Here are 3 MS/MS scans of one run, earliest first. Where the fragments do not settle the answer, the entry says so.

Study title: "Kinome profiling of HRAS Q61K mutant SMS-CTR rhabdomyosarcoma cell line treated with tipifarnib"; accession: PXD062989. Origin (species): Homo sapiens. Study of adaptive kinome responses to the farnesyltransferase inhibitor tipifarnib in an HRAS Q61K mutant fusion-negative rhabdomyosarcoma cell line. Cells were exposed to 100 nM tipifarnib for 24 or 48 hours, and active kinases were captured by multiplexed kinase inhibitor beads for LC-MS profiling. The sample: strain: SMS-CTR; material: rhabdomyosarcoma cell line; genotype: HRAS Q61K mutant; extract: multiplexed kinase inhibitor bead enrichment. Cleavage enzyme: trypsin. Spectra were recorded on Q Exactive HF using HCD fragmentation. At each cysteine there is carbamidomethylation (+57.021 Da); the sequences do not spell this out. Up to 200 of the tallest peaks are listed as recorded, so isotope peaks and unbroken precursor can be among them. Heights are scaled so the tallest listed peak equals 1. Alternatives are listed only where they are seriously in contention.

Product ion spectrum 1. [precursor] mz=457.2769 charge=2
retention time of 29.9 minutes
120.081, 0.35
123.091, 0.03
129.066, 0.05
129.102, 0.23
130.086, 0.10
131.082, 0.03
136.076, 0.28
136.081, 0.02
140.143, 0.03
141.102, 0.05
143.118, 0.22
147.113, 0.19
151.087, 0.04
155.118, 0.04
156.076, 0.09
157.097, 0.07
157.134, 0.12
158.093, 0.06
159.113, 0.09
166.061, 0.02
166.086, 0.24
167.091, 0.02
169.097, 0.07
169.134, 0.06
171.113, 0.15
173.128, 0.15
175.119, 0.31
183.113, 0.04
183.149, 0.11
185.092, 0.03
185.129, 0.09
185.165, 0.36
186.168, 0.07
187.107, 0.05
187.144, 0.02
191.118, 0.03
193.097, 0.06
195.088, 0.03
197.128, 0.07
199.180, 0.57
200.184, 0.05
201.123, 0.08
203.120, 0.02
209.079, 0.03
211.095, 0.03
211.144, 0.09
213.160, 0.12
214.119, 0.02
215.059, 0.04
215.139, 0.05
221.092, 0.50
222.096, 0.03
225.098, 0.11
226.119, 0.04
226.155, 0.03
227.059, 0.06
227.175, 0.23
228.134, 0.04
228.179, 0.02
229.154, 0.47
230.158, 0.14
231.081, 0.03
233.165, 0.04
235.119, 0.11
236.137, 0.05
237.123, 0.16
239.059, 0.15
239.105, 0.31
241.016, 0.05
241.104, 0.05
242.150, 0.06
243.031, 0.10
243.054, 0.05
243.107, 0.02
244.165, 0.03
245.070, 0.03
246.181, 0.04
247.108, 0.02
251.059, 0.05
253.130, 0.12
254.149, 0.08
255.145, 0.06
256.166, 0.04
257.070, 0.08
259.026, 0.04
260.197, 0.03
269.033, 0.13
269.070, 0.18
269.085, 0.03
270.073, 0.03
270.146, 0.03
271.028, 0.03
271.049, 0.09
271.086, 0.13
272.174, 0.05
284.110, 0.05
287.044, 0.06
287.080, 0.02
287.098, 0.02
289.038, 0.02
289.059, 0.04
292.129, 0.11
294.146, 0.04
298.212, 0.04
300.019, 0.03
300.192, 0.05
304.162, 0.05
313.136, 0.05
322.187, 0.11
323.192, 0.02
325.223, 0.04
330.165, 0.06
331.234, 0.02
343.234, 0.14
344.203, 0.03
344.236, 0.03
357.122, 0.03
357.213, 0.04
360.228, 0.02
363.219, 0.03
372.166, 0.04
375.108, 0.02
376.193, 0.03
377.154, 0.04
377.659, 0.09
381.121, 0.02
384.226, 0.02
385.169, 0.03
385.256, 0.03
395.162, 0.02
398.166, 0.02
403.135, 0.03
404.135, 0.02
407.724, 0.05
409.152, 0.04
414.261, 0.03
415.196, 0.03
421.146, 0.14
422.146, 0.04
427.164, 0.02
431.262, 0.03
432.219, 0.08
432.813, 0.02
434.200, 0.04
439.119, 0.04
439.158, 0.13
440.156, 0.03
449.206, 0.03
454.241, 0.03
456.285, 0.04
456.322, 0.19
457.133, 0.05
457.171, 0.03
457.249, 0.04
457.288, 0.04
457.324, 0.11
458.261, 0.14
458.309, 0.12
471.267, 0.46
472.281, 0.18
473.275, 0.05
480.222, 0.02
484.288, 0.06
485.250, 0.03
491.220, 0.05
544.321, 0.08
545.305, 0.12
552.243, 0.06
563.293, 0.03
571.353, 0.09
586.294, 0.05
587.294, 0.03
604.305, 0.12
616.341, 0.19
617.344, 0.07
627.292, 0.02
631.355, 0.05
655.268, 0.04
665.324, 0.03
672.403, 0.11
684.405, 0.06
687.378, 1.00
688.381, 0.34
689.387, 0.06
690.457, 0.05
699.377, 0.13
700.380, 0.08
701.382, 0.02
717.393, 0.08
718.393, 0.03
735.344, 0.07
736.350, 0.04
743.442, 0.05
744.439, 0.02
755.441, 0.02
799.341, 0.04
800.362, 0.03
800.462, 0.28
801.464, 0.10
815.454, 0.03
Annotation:
| m/z | ion |
|---|---|
| 158.093 | y1-NH3 |
| 175.119 | y1 |
| 199.180 | a2 |
| 200.184 | a2+i |
| 227.175 | b2 |
| 228.179 | b2+i |
| 256.166 | LAA internal |
| 298.212 | b3 |
| 304.162 | y2 |
| 384.226 | AALQ internal |
| 415.196 | y3-NH3 |
| 432.219 | y3 |
| 545.305 | y4 |
| 616.341 | y5 |
| 617.344 | y5+i |
| 687.378 | y6 |
| 688.381 | y6+i |
| 689.387 | y6+2i |
| 800.462 | y7 |
| 801.464 | y7+i |
Peptide: ILAALQER
Confidence in the match: 98%

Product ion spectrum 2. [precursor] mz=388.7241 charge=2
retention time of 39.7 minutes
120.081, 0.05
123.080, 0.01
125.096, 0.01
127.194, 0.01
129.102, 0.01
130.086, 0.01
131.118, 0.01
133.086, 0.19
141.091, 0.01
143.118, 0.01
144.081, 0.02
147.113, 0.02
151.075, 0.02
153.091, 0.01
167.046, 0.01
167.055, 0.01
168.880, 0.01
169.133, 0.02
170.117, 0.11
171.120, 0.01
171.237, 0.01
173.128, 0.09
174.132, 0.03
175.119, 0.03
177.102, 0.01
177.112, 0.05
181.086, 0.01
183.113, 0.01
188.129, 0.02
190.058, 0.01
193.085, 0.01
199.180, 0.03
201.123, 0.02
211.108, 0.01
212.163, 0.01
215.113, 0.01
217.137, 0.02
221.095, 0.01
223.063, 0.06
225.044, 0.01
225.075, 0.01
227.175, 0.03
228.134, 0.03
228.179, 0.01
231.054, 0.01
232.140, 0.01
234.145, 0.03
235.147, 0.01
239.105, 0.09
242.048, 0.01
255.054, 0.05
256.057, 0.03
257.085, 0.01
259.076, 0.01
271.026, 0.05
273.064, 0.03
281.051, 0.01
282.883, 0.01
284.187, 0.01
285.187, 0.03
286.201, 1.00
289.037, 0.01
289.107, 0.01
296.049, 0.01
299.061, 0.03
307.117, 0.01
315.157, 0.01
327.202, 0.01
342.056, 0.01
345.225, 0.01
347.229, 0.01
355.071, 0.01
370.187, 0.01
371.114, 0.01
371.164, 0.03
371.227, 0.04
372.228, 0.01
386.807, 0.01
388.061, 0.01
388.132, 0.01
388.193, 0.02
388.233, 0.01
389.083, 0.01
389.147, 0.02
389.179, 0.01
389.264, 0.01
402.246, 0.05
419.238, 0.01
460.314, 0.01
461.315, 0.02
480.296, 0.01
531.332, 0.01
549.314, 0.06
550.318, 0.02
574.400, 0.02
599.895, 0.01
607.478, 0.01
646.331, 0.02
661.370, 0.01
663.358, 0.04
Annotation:
| m/z | ion |
|---|---|
| 120.081 | F immonium |
| 175.119 | y1 |
| 211.108 | b2-NH3 |
| 215.113 | y2-NH3 |
| 228.134 | b2 |
| 232.140 | y2 |
| 345.225 | y3 |
| 402.246 | y4 |
| 549.314 | y5 |
| 550.318 | y5+i |
Peptide: QVFGLGR
Confidence in the match: 75%

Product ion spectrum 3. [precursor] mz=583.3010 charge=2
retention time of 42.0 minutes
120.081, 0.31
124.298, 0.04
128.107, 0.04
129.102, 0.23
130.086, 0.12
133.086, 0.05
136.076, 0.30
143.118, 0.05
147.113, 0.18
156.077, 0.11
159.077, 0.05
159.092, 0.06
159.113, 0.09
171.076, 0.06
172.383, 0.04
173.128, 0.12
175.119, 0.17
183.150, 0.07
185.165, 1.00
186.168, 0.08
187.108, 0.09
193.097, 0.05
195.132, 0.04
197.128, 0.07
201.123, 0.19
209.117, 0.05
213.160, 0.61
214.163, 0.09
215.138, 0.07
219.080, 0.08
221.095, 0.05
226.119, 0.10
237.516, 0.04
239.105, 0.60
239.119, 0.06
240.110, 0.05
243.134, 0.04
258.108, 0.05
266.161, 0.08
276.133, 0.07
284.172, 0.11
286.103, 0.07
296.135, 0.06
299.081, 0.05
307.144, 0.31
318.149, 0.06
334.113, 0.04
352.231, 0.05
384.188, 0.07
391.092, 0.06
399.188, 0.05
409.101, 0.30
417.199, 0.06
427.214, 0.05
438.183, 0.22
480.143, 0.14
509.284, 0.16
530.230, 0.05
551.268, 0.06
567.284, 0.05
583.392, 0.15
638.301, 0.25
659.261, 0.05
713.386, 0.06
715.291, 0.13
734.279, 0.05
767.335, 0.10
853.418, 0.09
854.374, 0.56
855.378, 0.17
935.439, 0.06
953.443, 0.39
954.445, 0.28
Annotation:
| m/z | ion |
|---|---|
| 129.102 | y1-H2O |
| 130.086 | y1-NH3 |
| 147.113 | y1 |
| 159.113 | VS-CO internal |
| 173.128 | SL-CO internal |
| 185.165 | a2 |
| 186.168 | a2+i |
| 187.108 | VS internal |
| 201.123 | SL internal |
| 213.160 | b2 |
| 214.163 | b2+i |
| 307.144 | y2 |
| 417.199 | SESL internal |
| 438.183 | y3 |
| 551.268 | y4 |
| 638.301 | y5 |
| 767.335 | y6 |
| 854.374 | y7 |
| 855.378 | y7+i |
| 935.439 | y8-H2O |
| 953.443 | y8 |
| 954.445 | y8+i |
Peptide: VLVSESLMCK
Confidence in the match: 99%